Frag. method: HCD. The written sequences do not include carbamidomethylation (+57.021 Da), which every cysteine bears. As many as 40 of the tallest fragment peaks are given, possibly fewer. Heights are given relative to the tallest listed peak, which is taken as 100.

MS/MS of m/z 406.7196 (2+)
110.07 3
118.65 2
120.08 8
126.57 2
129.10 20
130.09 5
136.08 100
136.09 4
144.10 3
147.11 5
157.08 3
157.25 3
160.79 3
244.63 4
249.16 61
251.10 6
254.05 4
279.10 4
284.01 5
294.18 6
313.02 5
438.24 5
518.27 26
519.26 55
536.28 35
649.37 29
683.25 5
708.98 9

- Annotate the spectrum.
  147.11 = y1; 294.18 = y2; 536.28 = y4; 649.37 = y5; 519.26 = b4; 129.10 = y1-H2O; 130.09 = y1-NH3; 518.27 = y4-H2O; 249.16 = a2; 120.08 = Imm-F; 136.08 = Imm-Y

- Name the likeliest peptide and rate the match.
  YIQNFK - 0.90

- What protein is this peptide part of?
  Microtubule-associated protein RP/EB family member 1 (MAPRE1, Q15691), residues 71 to 76; it is shared, with other genes numbering 1.

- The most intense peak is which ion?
  The ion at m/z 136.08 is Imm-Y, corresponding to the immonium ion of tyrosine.

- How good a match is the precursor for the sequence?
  +2.2 ppm, based on a calculated m/z of 406.7187.